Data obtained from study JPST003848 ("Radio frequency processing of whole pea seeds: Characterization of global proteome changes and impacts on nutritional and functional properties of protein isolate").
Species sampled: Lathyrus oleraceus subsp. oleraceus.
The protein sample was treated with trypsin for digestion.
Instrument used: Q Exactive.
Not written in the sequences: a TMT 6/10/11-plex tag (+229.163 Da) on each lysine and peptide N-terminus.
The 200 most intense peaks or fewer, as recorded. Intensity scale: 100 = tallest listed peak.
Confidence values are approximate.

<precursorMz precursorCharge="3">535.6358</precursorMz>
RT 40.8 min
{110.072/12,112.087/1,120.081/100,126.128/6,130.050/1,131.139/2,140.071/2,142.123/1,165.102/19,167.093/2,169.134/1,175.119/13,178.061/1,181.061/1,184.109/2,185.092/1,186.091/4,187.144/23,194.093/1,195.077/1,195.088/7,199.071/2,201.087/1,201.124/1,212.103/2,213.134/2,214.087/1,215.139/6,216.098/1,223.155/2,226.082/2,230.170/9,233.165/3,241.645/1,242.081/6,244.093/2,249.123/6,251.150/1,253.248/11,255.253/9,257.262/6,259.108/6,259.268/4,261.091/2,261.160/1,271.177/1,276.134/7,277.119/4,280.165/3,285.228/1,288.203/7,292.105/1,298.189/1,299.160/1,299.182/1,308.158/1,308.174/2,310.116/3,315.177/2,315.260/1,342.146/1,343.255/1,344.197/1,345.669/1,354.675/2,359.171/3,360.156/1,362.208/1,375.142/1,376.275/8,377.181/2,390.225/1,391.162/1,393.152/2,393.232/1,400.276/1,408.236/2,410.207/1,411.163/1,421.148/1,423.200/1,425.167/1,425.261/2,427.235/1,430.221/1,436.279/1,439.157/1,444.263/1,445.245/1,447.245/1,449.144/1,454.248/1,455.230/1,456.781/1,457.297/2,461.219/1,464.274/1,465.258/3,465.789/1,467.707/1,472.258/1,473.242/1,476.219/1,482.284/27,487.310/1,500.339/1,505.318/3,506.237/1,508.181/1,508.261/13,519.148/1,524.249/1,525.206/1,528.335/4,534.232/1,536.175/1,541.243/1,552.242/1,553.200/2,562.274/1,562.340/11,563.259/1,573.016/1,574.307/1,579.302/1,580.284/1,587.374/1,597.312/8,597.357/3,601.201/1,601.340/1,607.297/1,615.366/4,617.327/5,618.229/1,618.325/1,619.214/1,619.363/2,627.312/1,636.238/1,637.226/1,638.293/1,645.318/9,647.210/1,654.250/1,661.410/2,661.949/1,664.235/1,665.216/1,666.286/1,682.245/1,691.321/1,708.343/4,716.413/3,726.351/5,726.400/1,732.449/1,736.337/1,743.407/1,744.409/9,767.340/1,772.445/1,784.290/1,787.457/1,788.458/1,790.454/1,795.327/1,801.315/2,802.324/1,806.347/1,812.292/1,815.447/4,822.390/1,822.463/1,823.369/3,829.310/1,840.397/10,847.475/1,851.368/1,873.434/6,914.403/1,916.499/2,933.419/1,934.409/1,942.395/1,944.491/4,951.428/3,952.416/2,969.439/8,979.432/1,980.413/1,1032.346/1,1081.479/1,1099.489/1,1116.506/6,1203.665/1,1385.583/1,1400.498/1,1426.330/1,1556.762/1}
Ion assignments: 126.128 = tag reporter, 131.139 = tag reporter, 230.170 = intact tag, 315.260 = a1+, 343.255 = b1+, 376.275 = y1+, 400.276 = b2+, 457.297 = b3+, 487.310 = y2-H2O+, 500.339 = a4+, 505.318 = y2+, 528.335 = b4+, 562.340 = y3+, 587.374 = a5+, 597.357 = b5-H2O+, 615.366 = b5+, 661.410 = y4+, 716.413 = a6+, 726.400 = b6-H2O+, 744.409 = b6+, 772.445 = y5-H2O+, 787.457 = a7+, 788.458 = a7+ iso1, 790.454 = y5+, 815.447 = b7+, 916.499 = a8+, 944.491 = b8+
Proposed sequence: IGGASEAEVGEK, 0.90
Chemical formula: C63[13C]8H119N15[15N]2O24
Monoisotopic mass: 1603.8823 Da
Intensity explained: 14%
Bond coverage: 11 of 11
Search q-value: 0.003
Precursor neutral mass: 1603.886 Da